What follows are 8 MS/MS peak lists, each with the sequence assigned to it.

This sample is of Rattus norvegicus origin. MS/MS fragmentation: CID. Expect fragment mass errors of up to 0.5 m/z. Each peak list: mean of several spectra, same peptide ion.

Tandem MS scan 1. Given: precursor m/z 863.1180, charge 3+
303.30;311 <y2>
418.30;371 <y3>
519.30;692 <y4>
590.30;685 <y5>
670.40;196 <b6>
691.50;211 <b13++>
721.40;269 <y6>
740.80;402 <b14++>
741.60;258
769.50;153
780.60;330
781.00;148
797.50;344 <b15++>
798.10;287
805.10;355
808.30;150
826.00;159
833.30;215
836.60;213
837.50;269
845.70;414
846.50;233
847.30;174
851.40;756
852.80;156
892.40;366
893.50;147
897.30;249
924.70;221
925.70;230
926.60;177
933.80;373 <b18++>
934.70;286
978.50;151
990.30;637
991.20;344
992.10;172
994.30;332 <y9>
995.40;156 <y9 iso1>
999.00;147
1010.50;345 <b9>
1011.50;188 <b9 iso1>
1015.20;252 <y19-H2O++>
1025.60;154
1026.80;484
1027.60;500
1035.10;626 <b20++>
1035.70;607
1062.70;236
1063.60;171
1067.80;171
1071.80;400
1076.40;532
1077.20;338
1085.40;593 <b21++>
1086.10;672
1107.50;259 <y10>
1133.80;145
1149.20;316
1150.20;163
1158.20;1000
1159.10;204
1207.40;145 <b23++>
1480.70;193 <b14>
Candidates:
1. LTNVLEQVLNSGLVIDGTMATDQR | 90%
Share of listed intensity explained: 34%

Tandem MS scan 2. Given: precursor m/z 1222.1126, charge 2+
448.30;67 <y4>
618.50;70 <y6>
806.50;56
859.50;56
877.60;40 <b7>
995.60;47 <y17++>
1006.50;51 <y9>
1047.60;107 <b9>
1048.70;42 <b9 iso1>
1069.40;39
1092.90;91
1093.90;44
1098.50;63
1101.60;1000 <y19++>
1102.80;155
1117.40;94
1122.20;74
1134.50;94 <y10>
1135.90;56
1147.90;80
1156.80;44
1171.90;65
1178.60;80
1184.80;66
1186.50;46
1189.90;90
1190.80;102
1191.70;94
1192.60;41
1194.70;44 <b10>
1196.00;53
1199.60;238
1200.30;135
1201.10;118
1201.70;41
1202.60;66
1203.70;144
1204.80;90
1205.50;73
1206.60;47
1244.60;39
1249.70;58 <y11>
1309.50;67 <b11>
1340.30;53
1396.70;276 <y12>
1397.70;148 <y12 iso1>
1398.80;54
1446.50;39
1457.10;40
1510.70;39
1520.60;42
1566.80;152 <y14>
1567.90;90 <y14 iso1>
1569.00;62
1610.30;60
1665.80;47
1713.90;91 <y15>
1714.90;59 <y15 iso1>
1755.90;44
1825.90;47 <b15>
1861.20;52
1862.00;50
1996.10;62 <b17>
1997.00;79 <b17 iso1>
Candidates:
1. IQPDEFFGIFDQFLQAVTEAK | 99%
Share of listed intensity explained: 47%

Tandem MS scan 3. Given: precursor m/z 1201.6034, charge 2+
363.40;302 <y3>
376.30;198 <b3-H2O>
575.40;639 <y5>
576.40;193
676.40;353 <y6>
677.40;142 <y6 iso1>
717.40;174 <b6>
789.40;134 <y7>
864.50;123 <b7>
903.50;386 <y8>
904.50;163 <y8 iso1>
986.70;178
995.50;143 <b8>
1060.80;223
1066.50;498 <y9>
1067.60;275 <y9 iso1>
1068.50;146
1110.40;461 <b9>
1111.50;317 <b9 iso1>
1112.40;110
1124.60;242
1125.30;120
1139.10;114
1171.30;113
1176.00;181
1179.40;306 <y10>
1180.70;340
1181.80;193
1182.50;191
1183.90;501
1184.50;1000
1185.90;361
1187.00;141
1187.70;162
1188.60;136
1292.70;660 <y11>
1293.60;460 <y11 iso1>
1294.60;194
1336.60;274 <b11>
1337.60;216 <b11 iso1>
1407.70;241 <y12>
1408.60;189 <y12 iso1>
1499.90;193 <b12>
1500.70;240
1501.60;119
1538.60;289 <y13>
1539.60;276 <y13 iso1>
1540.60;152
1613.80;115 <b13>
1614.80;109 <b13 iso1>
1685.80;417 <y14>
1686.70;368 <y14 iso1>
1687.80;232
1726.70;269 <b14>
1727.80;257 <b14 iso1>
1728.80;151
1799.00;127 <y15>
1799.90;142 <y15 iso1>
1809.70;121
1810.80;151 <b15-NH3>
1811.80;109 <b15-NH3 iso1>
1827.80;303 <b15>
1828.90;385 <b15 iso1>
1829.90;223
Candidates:
1. HQQPLLFMDLLYNLTPDGMR | 99%
Share of listed intensity explained: 63%

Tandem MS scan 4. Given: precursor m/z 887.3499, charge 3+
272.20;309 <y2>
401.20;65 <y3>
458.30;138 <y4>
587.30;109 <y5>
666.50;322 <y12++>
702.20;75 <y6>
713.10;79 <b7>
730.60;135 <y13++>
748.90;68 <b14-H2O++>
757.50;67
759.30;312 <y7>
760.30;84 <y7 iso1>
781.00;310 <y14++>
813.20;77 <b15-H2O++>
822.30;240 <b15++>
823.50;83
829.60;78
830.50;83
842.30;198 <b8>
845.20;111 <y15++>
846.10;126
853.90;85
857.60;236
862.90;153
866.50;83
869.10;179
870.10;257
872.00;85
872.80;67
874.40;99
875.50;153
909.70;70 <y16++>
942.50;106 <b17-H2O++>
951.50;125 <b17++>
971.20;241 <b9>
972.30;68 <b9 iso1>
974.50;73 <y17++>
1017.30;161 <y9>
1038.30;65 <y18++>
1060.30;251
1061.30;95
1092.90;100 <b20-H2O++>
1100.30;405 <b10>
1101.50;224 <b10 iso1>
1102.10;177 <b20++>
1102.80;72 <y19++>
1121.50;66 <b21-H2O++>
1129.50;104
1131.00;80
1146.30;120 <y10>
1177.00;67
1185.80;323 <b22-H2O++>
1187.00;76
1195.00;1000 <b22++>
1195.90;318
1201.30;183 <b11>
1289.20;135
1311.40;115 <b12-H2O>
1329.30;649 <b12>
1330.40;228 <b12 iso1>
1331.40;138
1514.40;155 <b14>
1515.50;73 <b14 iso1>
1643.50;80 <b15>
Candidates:
1. GPGDEEQEEETQGQEEEGDEGEPR | 99%
Share of listed intensity explained: 71%

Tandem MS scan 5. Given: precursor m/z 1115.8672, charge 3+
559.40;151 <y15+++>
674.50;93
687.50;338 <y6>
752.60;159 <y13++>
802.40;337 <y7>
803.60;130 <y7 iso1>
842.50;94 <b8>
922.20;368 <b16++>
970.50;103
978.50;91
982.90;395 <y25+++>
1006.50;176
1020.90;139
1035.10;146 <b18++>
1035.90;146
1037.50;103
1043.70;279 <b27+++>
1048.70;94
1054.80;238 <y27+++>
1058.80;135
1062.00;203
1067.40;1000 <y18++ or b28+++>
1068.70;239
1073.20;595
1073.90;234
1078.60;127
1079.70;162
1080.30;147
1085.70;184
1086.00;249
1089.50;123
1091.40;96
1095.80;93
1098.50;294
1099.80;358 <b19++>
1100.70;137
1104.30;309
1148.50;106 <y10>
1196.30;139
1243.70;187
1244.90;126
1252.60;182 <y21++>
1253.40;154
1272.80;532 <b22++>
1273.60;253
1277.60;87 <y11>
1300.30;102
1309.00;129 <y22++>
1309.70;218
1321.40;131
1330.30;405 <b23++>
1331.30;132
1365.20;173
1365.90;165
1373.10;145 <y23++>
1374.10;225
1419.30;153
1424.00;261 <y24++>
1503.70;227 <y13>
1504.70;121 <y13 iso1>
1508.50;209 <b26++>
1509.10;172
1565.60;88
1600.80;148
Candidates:
1. LATDVTKINKEC(cam)C(cam)HGDLLEC(cam)ADDRAELAK | 90%
Share of listed intensity explained: 48%

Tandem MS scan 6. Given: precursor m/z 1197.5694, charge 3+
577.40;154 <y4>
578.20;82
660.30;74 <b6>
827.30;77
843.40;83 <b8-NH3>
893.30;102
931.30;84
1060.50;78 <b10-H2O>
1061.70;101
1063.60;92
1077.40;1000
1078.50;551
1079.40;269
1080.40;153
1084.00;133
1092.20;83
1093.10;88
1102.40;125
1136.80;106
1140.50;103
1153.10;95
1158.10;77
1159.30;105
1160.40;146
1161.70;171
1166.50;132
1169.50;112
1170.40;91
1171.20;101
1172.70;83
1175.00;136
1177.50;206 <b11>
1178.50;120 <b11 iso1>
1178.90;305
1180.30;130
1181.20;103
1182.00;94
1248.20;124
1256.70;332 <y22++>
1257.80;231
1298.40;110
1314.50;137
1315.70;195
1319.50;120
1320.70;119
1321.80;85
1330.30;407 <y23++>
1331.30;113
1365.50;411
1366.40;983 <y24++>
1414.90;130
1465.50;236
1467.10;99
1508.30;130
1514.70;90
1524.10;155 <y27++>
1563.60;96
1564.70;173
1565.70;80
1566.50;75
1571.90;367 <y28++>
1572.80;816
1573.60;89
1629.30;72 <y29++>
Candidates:
1. IGYNPDTVAFVSISGWNGDNVLEPSAYM(ox)PWFK | 90%
Share of listed intensity explained: 26%

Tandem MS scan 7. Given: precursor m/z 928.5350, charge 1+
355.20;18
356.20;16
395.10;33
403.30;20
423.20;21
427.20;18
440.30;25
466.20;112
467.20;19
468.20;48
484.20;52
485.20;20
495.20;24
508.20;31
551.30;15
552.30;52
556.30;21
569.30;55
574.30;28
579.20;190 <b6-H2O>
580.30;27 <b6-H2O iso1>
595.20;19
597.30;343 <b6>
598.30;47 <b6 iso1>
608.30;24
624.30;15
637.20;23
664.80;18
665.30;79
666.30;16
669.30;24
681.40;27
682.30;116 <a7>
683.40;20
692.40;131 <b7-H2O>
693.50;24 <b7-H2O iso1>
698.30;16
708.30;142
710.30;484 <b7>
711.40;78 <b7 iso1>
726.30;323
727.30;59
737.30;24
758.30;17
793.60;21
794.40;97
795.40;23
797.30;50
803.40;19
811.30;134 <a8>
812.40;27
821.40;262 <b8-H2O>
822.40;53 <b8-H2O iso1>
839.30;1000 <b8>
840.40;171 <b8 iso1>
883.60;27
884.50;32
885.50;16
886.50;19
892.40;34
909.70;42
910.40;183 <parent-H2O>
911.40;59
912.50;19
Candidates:
1. LGLALELEA | 98%
Share of listed intensity explained: 62%

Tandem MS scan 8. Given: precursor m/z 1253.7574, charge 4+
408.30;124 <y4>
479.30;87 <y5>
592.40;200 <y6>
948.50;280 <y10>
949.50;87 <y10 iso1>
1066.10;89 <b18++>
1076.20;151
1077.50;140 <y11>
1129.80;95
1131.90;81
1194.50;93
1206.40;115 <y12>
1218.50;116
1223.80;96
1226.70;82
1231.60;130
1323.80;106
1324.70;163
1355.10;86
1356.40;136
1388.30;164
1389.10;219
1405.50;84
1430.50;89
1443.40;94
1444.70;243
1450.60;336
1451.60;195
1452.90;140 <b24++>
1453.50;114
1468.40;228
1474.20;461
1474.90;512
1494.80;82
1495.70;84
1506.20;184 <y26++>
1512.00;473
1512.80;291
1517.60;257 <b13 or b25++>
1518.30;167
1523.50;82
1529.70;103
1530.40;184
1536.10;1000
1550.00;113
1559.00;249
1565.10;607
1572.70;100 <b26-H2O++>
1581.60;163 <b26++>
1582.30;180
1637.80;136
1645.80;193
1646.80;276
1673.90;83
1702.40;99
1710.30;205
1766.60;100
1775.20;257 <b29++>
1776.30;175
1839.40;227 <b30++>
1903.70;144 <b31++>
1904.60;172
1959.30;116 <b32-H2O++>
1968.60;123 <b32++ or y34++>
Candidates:
1. LAEEEDLFESC(cam)GHPEEEEEEEEEEEQEEEQEEEGDLALASSSK | 90%
Share of listed intensity explained: 24%